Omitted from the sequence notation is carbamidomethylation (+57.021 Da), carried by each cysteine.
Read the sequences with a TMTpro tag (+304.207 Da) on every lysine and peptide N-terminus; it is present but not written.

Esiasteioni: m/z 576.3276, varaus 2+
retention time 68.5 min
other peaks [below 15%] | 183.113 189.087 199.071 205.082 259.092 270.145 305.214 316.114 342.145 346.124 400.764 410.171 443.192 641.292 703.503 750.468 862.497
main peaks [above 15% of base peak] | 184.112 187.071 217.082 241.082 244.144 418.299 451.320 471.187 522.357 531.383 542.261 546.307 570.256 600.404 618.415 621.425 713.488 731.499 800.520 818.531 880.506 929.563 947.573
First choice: ILSLSEEG
Confidence in the match: very high
Molecular formula: C44[13C]7H87N9[15N]2O18
Calculated monoisotopic mass: 1150.6406 Da
Backbone bonds with an ion: 6 of 7
Measured neutral mass: 1150.641 Da
Stretches of unproven order: E7-G8
Fragment ions: 205.082 -> y2, 418.299 -> b1, 531.383 -> b2, 618.415 -> b3, 731.499 -> b4, 818.531 -> b5, 947.573 -> b6, 187.071 -> y2-H2O, 316.114 -> y3-H2O, 600.404 -> b3-H2O, 713.488 -> b4-H2O, 800.520 -> b5-H2O, 929.563 -> b6-H2O, 703.503 -> a4, 189.087 -> int. SE-CO, 199.071 -> int. SE-H2O, 217.082 -> int. SE, 241.082 -> int. EE-H2O, 259.092 -> int. EE, 346.124 -> int. SEE, 305.214 -> tag ion

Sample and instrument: The sample analysed here came from Mus musculus. Conditions of this sample: extract: streptavidin-enriched biotinylated proteins; fraction: fraction 3. Peptides were generated by digestion with trypsin. MS2 fragmentation method: HCD.